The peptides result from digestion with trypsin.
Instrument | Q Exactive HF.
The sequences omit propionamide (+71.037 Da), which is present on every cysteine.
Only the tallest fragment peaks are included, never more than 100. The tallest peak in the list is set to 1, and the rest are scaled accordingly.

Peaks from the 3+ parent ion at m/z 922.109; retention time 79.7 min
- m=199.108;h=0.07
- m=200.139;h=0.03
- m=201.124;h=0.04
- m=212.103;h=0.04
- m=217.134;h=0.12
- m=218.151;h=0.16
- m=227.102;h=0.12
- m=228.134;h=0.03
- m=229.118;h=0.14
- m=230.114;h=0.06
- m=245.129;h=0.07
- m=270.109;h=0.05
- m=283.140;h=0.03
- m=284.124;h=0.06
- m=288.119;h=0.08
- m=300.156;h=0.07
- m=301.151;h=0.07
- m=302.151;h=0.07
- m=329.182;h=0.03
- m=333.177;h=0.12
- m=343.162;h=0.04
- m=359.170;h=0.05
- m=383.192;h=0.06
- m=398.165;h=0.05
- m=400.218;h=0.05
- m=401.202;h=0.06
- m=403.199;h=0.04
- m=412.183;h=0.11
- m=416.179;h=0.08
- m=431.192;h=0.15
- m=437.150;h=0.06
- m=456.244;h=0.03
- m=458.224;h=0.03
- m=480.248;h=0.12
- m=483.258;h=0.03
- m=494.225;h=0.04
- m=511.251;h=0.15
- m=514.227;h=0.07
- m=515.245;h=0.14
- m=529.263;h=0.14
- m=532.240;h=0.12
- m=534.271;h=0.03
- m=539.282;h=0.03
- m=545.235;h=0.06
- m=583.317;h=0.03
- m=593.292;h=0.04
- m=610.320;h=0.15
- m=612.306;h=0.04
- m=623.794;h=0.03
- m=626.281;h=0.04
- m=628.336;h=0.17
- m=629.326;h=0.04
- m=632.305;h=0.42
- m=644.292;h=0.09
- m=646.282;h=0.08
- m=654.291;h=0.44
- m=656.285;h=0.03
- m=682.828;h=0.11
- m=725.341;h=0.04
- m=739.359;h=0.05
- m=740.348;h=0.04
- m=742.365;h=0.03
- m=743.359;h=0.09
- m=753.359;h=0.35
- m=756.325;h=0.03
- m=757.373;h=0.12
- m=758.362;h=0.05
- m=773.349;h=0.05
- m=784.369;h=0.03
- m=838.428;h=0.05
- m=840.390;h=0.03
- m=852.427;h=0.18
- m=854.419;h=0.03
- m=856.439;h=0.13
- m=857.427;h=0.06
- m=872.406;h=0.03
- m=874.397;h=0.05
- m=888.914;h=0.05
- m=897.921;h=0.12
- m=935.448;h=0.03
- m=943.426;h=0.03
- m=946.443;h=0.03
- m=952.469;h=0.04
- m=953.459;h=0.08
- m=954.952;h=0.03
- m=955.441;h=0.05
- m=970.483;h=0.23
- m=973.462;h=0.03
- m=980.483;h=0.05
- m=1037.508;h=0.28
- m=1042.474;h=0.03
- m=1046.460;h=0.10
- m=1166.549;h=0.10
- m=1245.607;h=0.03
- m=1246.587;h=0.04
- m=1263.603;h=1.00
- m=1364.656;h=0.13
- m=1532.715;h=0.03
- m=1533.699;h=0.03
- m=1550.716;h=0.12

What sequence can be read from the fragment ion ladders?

The precursor is at m/z 922.109, its charge is 3+, and its neutral mass is 2763.305 Da.

Beginning at water plus a proton (19.018), read the y ions from the C-terminus:
y2 218.151: +199.133 = perhaps A + K (order unknown)
y3 333.177: +115.026 = D
y4 480.248: +147.071 = F
y5 654.291: +174.043 = C(+71.04)
y6 753.359: +99.068 = V
y7 852.427: +99.068 = V
y8 980.483: +128.056 = Q
y9 1037.508: +57.025 = G
y10 1166.549: +129.041 = E
y11 1263.603: +97.054 = P
y12 1364.656: +101.053 = T
y? 1550.716: +186.060 = perhaps W, or A + D, or E + G (order unknown)
How far from the last y ion to MH+? 1213.60 = a gap, not read here

b series, read from the N-terminus, beginning at a proton (1.007):
b2 229.118: +228.111 = perhaps D + L/I, or E + V, or M + P (order unknown)
b3 300.156: +71.038 = A
b4 401.202: +101.046 = T
b5 529.263: +128.061 = Q
b7 757.373: +228.110 = perhaps D + L/I, or E + V, or M + P (order unknown)
b8 856.439: +99.066 = V
b9 970.483: +114.044 = N

From b 970.483, y 1550.716 and the neutral mass: 244.12 = perhaps F + P, or L/I + M (order unknown)

What the steps support is <228.111>ATQ<228.110>VN<244.12><186.060>TPEGQVVCFD<199.133>; they leave the rest open.

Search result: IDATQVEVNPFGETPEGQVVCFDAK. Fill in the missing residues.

ID weighs 228.111, for the gap of 228.111.
VE weighs 228.111, for the gap of 228.110.
PF weighs 244.121, for the gap of 244.12.
GE weighs 186.064, for the gap of 186.060.
AK weighs 199.132, for the gap of 199.133.
Peptide mass: 2763.306 Da (calculated).

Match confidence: 99%
Peak labels: 1263.603: y11, 654.291: y5, 632.305: y11++, 753.359: y6, 1037.508: y9, 970.483: b9, 852.427: y7, 218.151: y2, 610.320: b6-H2O, 431.192: int PFGE, 511.251: b5-H2O, 229.118: b2, 529.263: b5, 856.439: b8, 1364.656: y12, 897.921: y16++, 480.248: y4, 217.134: int PF-CO, 757.373: b7, 333.177: y3, 227.102: int PE, 1550.716: y14, 532.240: int PFGET, 412.183: int PEGQ, 682.828: y12++, 1166.549: y10, 416.179: int DATQ, 953.459: b9-NH3, 288.119: int DAT, 199.108: int TP, 300.156: b3, 302.151: int PFG, 245.129: int PF, 301.151: int ATQ, 230.114: int TQ, 383.192: b4-H2O, 284.124: int PEG, 401.202: b4, 437.150: int CFD, 980.483: y8, 838.428: b8-H2O, 400.218: int ATQV, 888.914: y16-H2O++, 270.109: int DAT-H2O, 739.359: b7-H2O, 359.170: int NPF, 952.469: b9-H2O, 343.162: int EVN, 201.124: a2, 212.103: int NP, 1246.587: y11-NH3, 740.348: b7-NH3, 1532.715: y14-H2O, 228.134: int QV, 200.139: y2-H2O, 623.794: y11-NH3++, 283.140: int ATQ-H2O, 329.182: int TQV, 456.244: int QVEV, 840.390: y15-H2O++, 458.224: int TQVE, 1533.699: y14-NH3